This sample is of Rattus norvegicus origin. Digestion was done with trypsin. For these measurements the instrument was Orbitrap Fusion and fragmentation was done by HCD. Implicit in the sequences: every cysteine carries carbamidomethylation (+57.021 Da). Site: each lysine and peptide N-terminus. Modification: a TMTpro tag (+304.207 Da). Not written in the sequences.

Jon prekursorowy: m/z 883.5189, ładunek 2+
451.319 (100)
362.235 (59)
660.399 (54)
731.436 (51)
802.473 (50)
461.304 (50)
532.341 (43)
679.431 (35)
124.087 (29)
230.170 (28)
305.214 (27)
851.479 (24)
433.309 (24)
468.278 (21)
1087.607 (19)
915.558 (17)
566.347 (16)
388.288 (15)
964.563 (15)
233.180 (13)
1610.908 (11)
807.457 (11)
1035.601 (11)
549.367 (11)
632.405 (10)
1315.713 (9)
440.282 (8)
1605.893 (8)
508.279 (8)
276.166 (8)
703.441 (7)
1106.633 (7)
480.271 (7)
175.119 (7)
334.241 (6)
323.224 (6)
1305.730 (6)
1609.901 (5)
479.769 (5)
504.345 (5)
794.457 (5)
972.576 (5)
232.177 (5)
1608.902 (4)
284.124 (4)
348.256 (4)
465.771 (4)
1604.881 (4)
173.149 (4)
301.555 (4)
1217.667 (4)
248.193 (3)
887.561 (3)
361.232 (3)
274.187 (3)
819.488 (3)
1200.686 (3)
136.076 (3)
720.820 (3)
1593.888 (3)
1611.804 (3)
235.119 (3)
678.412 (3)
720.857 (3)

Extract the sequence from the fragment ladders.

The precursor, m/z 883.5189 with charge state 2+, has neutral mass 1765.023 Da.

y ladder as read from the C-terminus, with water plus a proton (19.018) as the base:
y1 451.319: +432.301 = K(+304.21)
y2 566.347: +115.028 = D
y3 679.431: +113.084 = L/I
y4 794.457: +115.026 = D
y5 851.479: +57.022 = G
y6 964.563: +113.084 = L/I
y7 1035.601: +71.038 = A
y8 1106.633: +71.032 = A
y10 1305.730: +199.097 = a gap, perhaps A + Q
Intact peptide (MH+) less the final y ion: 460.30 = a gap, perhaps R, or G + V, after taking off the terminal +304.21

b fragments, read from the N-terminus, starting with one proton (1.007):
b1 362.235: +361.228 = G with the terminal +304.21
b2 461.304: +99.069 = V
b3 532.341: +71.037 = A
b4 660.399: +128.058 = Q
b5 731.436: +71.037 = A
b6 802.473: +71.037 = A
b7 915.558: +113.085 = L/I
b8 972.576: +57.018 = G
b9 1087.607: +115.031 = D
b10 1200.686: +113.079 = L/I
b11 1315.713: +115.027 = D
MH+ minus water minus the last b ion: 432.31 = K(+304.21)

GVAQAALGDLDK is the matched peptide, and its calculated mass is 1765.023 Da. The masses do not tell L from I, so that choice is not read from the ladders.

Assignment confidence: confident
Peak assignments: 451.319 -> y1 | 566.347 -> y2 | 679.431 -> y3 | 794.457 -> y4 | 851.479 -> y5 | 964.563 -> y6 | 1035.601 -> y7 | 1106.633 -> y8 | 1305.730 -> y10 | 362.235 -> b1 | 461.304 -> b2 | 532.341 -> b3 | 660.399 -> b4 | 731.436 -> b5 | 802.473 -> b6 | 915.558 -> b7 | 972.576 -> b8 | 1087.607 -> b9 | 1200.686 -> b10 | 1315.713 -> b11 | 1217.667 -> y9-17 | 334.241 -> a1 | 433.309 -> a2 | 504.345 -> a3 | 632.405 -> a4 | 703.441 -> a5 | 887.561 -> a7 | 305.214 -> cleaved tag